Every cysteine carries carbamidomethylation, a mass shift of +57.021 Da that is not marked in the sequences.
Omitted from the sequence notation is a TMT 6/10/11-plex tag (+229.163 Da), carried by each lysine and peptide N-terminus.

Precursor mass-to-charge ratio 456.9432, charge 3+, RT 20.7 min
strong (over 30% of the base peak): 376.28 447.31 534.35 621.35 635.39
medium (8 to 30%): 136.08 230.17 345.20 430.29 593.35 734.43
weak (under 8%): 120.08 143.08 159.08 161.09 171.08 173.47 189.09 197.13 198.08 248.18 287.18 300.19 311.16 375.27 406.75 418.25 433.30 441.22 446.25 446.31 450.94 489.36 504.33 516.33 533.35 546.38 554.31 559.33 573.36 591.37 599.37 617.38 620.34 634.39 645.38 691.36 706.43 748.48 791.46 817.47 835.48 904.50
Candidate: DLYITSAK
Assignment confidence: 0.99
Runners-up: nothing close
Modifications: only the fixed ones; Error: +0.8 ppm; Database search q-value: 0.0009; Protein's organism: Chlamydomonas reinhardtii
Assignments:
  136.08 imm. Y
  159.08 internal-SA
  161.09 internal-TS-CO
  171.08 internal-TS-H2O
  189.09 internal-TS
  230.17 tag ion
  345.20 b(1)
  376.28 y(1)
  430.29 a(2)
  447.31 y(2)
  450.94 prec-H2O+++
  516.33 y(3)-H2O
  534.35 y(3)
  593.35 a(3)
  617.38 y(4)-H2O
  621.35 b(3)
  635.39 y(4)
  706.43 a(4)
  734.43 b(4)
  748.48 y(5)
  817.47 b(5)-H2O
  835.48 b(5)
  904.50 b(6)-H2O

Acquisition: The sample analysed here came from Chlamydomonas reinhardtii. Sample conditions: material: extracellular vesicles from culture medium. For digestion, trypsin was used. MS instrument: Orbitrap Fusion | fragmentation: HCD.